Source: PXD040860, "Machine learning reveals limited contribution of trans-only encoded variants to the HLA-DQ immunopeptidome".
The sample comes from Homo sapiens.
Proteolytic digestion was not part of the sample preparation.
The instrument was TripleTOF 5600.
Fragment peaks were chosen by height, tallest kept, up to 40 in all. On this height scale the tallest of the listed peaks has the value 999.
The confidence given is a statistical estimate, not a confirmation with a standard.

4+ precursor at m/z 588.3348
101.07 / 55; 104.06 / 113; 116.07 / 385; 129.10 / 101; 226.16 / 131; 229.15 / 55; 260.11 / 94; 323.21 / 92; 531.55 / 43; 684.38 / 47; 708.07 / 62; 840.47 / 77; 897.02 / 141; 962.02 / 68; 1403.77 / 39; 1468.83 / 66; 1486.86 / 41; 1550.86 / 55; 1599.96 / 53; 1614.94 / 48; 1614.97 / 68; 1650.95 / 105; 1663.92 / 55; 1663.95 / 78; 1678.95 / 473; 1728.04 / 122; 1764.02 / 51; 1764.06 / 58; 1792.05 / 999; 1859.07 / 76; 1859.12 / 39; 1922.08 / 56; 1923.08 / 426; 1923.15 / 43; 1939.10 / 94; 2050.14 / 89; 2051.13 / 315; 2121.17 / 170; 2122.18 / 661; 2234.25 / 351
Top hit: KPPKPVSKM(+15.99)RMATPLLMQALP
Match confidence: weak, 45%
Other possibilities: KPPKPVSKMRM(+15.99)ATPLLMQALP (weak, 40%)
Protein: HLA class II histocompatibility antigen gamma chain (CD74, P04233) | Protein positions: 99-119
Explained peaks (top candidate):
| m/z | ion |
|---|---|
| 226.16 | b2 |
| 229.15 | y2 |
| 260.11 | internal-MQ |
| 323.21 | b3 |
| 684.38 | b12(2+) |
| 708.07 | b19(3+) |
| 962.02 | b17(2+) |
| 1468.83 | b13 |
| 1650.95 | a15 |
| 1678.95 | b15 |
| 1728.04 | b16-64 |
| 1792.05 | b16 |
| 1923.08 | b17 |
| 2051.13 | b18 |
| 2122.18 | b19 |